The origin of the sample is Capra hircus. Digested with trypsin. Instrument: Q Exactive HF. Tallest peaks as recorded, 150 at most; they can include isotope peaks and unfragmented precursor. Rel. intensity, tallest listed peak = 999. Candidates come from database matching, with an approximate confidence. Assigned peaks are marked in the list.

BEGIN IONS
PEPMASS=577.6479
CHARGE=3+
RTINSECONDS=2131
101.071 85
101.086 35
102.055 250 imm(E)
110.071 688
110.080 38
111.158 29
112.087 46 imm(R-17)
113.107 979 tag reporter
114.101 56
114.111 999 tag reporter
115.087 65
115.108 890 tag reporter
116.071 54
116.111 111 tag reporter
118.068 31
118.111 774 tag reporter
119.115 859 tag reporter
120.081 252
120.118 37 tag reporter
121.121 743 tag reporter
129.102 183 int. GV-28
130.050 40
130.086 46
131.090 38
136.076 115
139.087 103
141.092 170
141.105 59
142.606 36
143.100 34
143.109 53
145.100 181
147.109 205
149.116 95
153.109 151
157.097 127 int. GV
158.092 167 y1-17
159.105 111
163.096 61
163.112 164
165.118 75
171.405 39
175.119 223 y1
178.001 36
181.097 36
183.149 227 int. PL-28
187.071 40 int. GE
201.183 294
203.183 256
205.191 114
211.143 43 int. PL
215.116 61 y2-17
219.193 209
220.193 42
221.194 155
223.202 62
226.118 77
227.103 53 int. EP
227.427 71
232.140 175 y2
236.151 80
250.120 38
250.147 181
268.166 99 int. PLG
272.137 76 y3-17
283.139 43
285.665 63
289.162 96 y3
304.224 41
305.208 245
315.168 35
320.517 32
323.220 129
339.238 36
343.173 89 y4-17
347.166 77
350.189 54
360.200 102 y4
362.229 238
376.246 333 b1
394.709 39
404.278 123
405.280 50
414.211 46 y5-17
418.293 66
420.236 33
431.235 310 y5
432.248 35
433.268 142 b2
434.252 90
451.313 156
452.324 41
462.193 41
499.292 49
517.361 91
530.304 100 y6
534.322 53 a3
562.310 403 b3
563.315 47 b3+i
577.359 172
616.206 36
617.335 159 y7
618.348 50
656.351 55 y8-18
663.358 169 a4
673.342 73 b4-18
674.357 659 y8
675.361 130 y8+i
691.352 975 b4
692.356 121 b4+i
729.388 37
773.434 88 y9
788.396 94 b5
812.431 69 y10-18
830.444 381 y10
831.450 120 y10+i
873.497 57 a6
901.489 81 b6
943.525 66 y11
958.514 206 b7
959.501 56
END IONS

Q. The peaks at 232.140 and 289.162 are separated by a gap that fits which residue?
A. The two peaks differ by 57.022; this matches glycine (G), residue mass 57.021.

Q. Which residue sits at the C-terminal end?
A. R = arginine.

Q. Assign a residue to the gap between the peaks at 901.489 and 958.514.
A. The step is 57.025; glycine (G) has residue mass 57.021 and matches it.

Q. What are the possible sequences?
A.
#1 [iTRAQ8plex]-AGEEPLGVGSVAAGGR - very strong, 99%

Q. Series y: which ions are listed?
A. y1, y2, y3, y4, y5, y6, y7, y8, y9, y10 and y11.